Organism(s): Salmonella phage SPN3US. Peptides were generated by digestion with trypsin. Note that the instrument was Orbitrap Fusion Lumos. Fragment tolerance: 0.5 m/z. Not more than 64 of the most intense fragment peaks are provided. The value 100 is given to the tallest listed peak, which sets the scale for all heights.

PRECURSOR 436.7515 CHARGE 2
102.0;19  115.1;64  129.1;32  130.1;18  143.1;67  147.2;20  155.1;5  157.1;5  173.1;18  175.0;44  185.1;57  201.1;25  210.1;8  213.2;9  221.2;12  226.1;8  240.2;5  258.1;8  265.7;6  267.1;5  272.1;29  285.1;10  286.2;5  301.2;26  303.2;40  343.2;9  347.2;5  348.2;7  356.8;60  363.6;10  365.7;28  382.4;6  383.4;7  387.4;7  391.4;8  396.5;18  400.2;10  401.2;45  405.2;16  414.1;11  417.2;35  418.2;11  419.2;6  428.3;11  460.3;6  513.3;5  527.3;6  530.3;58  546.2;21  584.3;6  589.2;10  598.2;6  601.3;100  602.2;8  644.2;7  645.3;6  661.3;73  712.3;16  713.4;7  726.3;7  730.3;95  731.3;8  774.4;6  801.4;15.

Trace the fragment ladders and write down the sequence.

Neutral precursor mass: 871.488 Da, from m/z 436.7515 at charge 2+.

The y series goes from the C-terminus, and its starting value is water plus a proton (19.018):
y1 175.0: +156.0 = R
y2 303.2: +128.2 = K/Q
y3 417.2: +114.0 = N
y4 530.3: +113.1 = L/I
y5 601.3: +71.0 = A
y6 730.3: +129.0 = E
y7 801.4: +71.1 = A
The gap from the last y ion to the whole peptide (MH+) is 71.1, which corresponds to A

Starting from a proton (1.007), the b series reads from the N-terminus:
b2 143.1: +142.1 = tentatively A + A
b3 272.1: +129.0 = E
b4 343.2: +71.1 = A

The matching peptide is AAEALNKR; 871.488 Da is its calculated mass. Telling L from I or K from Q takes more than these masses.

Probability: 99%
What each peak is: 175.0 is y1+, 303.2 is y2+, 417.2 is y3+, 530.3 is y4+, 265.7 is y4++, 601.3 is y5+, 301.2 is y5++, 730.3 is y6+, 365.7 is y6++, 801.4 is y7+, 401.2 is y7++, 143.1 is b2+, 272.1 is b3+, 343.2 is b4+, 157.1 is y1-H2O+, 285.1 is y2-H2O+, 400.2 is y3-NH3+, 513.3 is y4-NH3+, 584.3 is y5-NH3+, 115.1 is a2+, 418.2 is y3+ iso1, 602.2 is y5+ iso1, 731.3 is y6+ iso1